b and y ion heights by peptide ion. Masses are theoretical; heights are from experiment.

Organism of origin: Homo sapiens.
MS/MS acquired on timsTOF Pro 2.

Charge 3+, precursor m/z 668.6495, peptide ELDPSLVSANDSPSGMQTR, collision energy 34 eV
MZ: 1349.611 | ab: 404 | annotation: y13,
MZ: 1163.511 | ab: 248 | annotation: y11,
MZ: 1141.537 | ab: 297 | annotation: b11,
MZ: 1092.474 | ab: 290 | annotation: y10,
MZ: 978.431 | ab: 248 | annotation: y9,
MZ: 863.404 | ab: 420 | annotation: y8,
MZ: 841.430 | ab: 339 | annotation: b8,
MZ: 823.894 | ab: 511 | annotation: y16²⁺,
MZ: 776.372 | ab: 583 | annotation: y7,
MZ: 775.367 | ab: 461 | annotation: y15²⁺,
MZ: 754.398 | ab: 690 | annotation: b7,
MZ: 679.319 | ab: 534 | annotation: y6,
MZ: 675.309 | ab: 980 | annotation: y13²⁺,
MZ: 655.330 | ab: 423 | annotation: b6,
MZ: 625.775 | ab: 602 | annotation: y12²⁺,
MZ: 592.287 | ab: 374 | annotation: y5,
MZ: 582.259 | ab: 839 | annotation: y11²⁺,
MZ: 542.246 | ab: 359 | annotation: b5,
MZ: 432.206 | ab: 538 | annotation: y8²⁺,
MZ: 404.225 | ab: 579 | annotation: y3,
MZ: 388.690 | ab: 999 | annotation: y7²⁺,
MZ: 358.161 | ab: 168 | annotation: b3

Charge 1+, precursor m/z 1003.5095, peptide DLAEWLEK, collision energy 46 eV
MZ: 888.483 | ab: 609 | annotation: y7,
MZ: 857.404 | ab: 512 | annotation: b7,
MZ: 728.361 | ab: 408 | annotation: b6,
MZ: 575.319 | ab: 999 | annotation: y4,
MZ: 429.198 | ab: 372 | annotation: b4,
MZ: 389.239 | ab: 865 | annotation: y3

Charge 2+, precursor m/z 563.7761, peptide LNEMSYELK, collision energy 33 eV
MZ: 1013.461 | ab: 274 | annotation: y8,
MZ: 899.418 | ab: 999 | annotation: y7,
MZ: 770.375 | ab: 380 | annotation: y6,
MZ: 639.335 | ab: 591 | annotation: y5,
MZ: 552.303 | ab: 624 | annotation: y4,
MZ: 488.217 | ab: 48 | annotation: b4,
MZ: 260.197 | ab: 634 | annotation: y2,
MZ: 228.134 | ab: 451 | annotation: b2

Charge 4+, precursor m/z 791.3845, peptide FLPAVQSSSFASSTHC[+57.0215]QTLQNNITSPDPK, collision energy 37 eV
MZ: 1318.106 | ab: 274 | annotation: y24²⁺,
MZ: 1222.610 | ab: 250 | annotation: b12,
MZ: 1203.561 | ab: 423 | annotation: b22²⁺,
MZ: 1135.578 | ab: 190 | annotation: b11,
MZ: 1113.553 | ab: 237 | annotation: y10,
MZ: 1025.489 | ab: 300 | annotation: b19²⁺,
MZ: 985.495 | ab: 277 | annotation: y9,
MZ: 927.444 | ab: 219 | annotation: y16²⁺,
MZ: 917.473 | ab: 86 | annotation: b9,
MZ: 871.452 | ab: 258 | annotation: y8,
MZ: 757.409 | ab: 350 | annotation: y7,
MZ: 743.409 | ab: 363 | annotation: b7,
MZ: 656.377 | ab: 337 | annotation: b6,
MZ: 644.325 | ab: 999 | annotation: y6,
MZ: 543.277 | ab: 376 | annotation: y5,
MZ: 528.318 | ab: 376 | annotation: b5,
MZ: 456.245 | ab: 730 | annotation: y4,
MZ: 359.193 | ab: 235 | annotation: y3,
MZ: 244.166 | ab: 397 | annotation: y2

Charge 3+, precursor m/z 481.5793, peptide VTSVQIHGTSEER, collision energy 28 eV
MZ: 1056.507 | ab: 415 | annotation: y9,
MZ: 928.448 | ab: 367 | annotation: y8,
MZ: 815.364 | ab: 999 | annotation: y7,
MZ: 678.305 | ab: 402 | annotation: y6,
MZ: 672.331 | ab: 532 | annotation: y12²⁺,
MZ: 621.807 | ab: 583 | annotation: y11²⁺,
MZ: 578.291 | ab: 580 | annotation: y10²⁺,
MZ: 528.757 | ab: 230 | annotation: y9²⁺,
MZ: 520.236 | ab: 817 | annotation: y4,
MZ: 505.767 | ab: 498 | annotation: b10²⁺,
MZ: 464.728 | ab: 570 | annotation: y8²⁺,
MZ: 408.186 | ab: 501 | annotation: y7²⁺,
MZ: 304.162 | ab: 927 | annotation: y2

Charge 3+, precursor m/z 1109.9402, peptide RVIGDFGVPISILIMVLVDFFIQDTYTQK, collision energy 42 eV
MZ: 1166.661 | ab: 618 | annotation: b21²⁺,
MZ: 996.500 | ab: 370 | annotation: y8,
MZ: 883.416 | ab: 681 | annotation: y7,
MZ: 844.468 | ab: 537 | annotation: b8,
MZ: 809.412 | ab: 699 | annotation: y13²⁺,
MZ: 755.357 | ab: 774 | annotation: y6,
MZ: 740.948 | ab: 693 | annotation: b14²⁺,
MZ: 684.406 | ab: 999 | annotation: b13²⁺,
MZ: 640.330 | ab: 733 | annotation: y5,
MZ: 539.282 | ab: 508 | annotation: y4

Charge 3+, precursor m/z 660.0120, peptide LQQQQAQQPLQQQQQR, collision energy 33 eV
MZ: 953.480 | ab: 343 | annotation: b8,
MZ: 825.421 | ab: 337 | annotation: b7,
MZ: 815.412 | ab: 298 | annotation: y6,
MZ: 697.363 | ab: 416 | annotation: b6,
MZ: 687.353 | ab: 576 | annotation: y5,
MZ: 577.307 | ab: 420 | annotation: y9²⁺,
MZ: 513.278 | ab: 999 | annotation: y8²⁺,
MZ: 431.236 | ab: 364 | annotation: y3,
MZ: 370.208 | ab: 208 | annotation: b3

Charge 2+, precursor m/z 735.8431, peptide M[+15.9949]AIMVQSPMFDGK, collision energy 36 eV
MZ: 1267.552 | ab: 458 | annotation: b11,
MZ: 1139.522 | ab: 541 | annotation: y10,
MZ: 1008.482 | ab: 442 | annotation: y9,
MZ: 909.413 | ab: 442 | annotation: y8,
MZ: 781.355 | ab: 479 | annotation: y7,
MZ: 777.363 | ab: 473 | annotation: b7,
MZ: 694.323 | ab: 385 | annotation: y6,
MZ: 690.331 | ab: 531 | annotation: b6,
MZ: 597.270 | ab: 416 | annotation: y5,
MZ: 562.273 | ab: 328 | annotation: b5,
MZ: 466.230 | ab: 635 | annotation: y4,
MZ: 463.204 | ab: 463 | annotation: b4,
MZ: 332.164 | ab: 999 | annotation: b3,
MZ: 319.161 | ab: 734 | annotation: y3

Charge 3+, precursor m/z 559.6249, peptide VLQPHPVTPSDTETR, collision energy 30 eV
MZ: 1336.649 | ab: 424 | annotation: y12,
MZ: 1239.596 | ab: 277 | annotation: y11,
MZ: 1102.537 | ab: 365 | annotation: y10,
MZ: 906.416 | ab: 597 | annotation: y8,
MZ: 872.499 | ab: 490 | annotation: b8,
MZ: 805.369 | ab: 811 | annotation: y7,
MZ: 789.400 | ab: 992 | annotation: y14²⁺,
MZ: 732.857 | ab: 604 | annotation: y13²⁺,
MZ: 708.316 | ab: 468 | annotation: y6,
MZ: 672.383 | ab: 417 | annotation: b6,
MZ: 668.828 | ab: 999 | annotation: y12²⁺,
MZ: 621.284 | ab: 431 | annotation: y5,
MZ: 620.302 | ab: 907 | annotation: y11²⁺,
MZ: 575.330 | ab: 435 | annotation: b5,
MZ: 551.772 | ab: 461 | annotation: y10²⁺,
MZ: 506.257 | ab: 848 | annotation: y4,
MZ: 453.712 | ab: 192 | annotation: y8²⁺,
MZ: 405.209 | ab: 523 | annotation: y3,
MZ: 403.188 | ab: 594 | annotation: y7²⁺,
MZ: 341.218 | ab: 778 | annotation: b3,
MZ: 336.695 | ab: 564 | annotation: b6²⁺,
MZ: 276.167 | ab: 579 | annotation: y2

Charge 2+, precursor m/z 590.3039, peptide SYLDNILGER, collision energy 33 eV
MZ: 1092.568 | ab: 441 | annotation: y9,
MZ: 929.505 | ab: 820 | annotation: y8,
MZ: 819.425 | ab: 265 | annotation: b7,
MZ: 816.421 | ab: 935 | annotation: y7,
MZ: 706.341 | ab: 149 | annotation: b6,
MZ: 701.394 | ab: 665 | annotation: y6,
MZ: 593.257 | ab: 192 | annotation: b5,
MZ: 587.351 | ab: 435 | annotation: y5,
MZ: 479.214 | ab: 323 | annotation: b4,
MZ: 474.267 | ab: 937 | annotation: y4,
MZ: 361.183 | ab: 310 | annotation: y3,
MZ: 251.103 | ab: 999 | annotation: b2